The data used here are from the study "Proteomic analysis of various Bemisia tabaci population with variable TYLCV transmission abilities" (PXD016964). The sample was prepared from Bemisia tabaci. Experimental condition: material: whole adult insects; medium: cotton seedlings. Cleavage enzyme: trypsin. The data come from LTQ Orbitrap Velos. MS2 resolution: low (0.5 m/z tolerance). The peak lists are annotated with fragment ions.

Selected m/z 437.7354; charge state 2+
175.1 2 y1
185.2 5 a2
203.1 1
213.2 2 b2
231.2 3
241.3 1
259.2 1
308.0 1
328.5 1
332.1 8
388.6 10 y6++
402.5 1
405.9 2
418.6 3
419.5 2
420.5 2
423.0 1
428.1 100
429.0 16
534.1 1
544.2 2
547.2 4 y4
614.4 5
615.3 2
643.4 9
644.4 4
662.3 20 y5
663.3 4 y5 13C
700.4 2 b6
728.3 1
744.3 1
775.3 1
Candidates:
1) VLDEKDR, probability 0.99
Elemental formula: C36H63N11O14
Error: +0.7 ppm
Bond coverage: 4 of 6
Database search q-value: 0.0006
Organism: Bemisia tabaci
Residues the ladder does not order: E4-D6